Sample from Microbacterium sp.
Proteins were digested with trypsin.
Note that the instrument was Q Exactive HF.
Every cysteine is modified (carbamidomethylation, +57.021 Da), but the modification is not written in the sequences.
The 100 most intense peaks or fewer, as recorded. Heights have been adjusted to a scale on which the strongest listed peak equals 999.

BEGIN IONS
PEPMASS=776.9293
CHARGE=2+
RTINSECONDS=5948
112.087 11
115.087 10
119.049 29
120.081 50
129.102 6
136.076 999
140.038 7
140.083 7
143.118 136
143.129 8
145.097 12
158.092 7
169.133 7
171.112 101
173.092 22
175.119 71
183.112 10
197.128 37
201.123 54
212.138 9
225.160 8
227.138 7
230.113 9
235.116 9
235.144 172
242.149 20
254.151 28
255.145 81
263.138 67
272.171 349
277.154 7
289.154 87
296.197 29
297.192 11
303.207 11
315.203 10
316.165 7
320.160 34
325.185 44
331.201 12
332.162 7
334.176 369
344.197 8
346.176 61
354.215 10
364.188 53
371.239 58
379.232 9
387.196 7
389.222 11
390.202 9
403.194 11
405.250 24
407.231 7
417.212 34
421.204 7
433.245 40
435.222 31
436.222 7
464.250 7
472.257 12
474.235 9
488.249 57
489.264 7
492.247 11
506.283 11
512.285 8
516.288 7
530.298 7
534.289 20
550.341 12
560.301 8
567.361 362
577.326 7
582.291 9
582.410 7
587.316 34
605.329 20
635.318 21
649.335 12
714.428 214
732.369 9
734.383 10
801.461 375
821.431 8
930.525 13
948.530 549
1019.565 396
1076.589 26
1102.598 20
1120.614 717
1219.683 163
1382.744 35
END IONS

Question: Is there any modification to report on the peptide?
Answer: No.

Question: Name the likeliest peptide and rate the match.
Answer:
* GIYVTAFSFPVVPR, probability 99%

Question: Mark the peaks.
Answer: 112.087 is R-NH3 immonium, 120.081 is F immonium, 136.076 is Y immonium, 143.118 is a(2), 145.097 is internal-TA-CO, 158.092 is y(1)-NH3, 169.133 is internal-PV-CO, 171.112 is b(2), 173.092 is internal-TA, 175.119 is y(1), 183.112 is internal-VT-H2O, 197.128 is internal-PV, 201.123 is internal-VT, 235.144 is internal-YV-CO, 255.145 is y(2)-NH3, 263.138 is internal-YV, 272.171 is y(2), 277.154 is internal-IY, 296.197 is internal-PVV, 316.165 is b(3)-H2O, 320.160 is internal-TAF, 332.162 is internal-SFP, 334.176 is b(3), 344.197 is internal-FPV, 346.176 is internal-YVT-H2O, 354.215 is y(3)-NH3, 364.188 is internal-YVT, 371.239 is y(3), 405.250 is a(4), 433.245 is b(4), 435.222 is internal-YVTA, 436.222 is internal-YVTA M+1, 534.289 is b(5), 567.361 is y(5), 587.316 is b(6)-H2O, 605.329 is b(6), 714.428 is y(6), 734.383 is b(7)-H2O, 801.461 is y(7), 930.525 is y(8)-H2O, 948.530 is y(8), 1019.565 is y(9), 1102.598 is y(10)-H2O, 1120.614 is y(10), 1219.683 is y(11), 1382.744 is y(12)

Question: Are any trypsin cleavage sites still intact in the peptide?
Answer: Missed sites: 0.

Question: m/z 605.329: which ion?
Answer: The peak at m/z 605.329 is the ion b(6), which here means the first 6 residues (GIYVTA), charge 1+.

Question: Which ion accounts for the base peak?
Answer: Ion: Y immonium. m/z: 136.076. Corresponds to the immonium ion of tyrosine.

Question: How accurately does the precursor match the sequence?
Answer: The theoretical m/z is 776.9298, which gives an error of -0.6 ppm.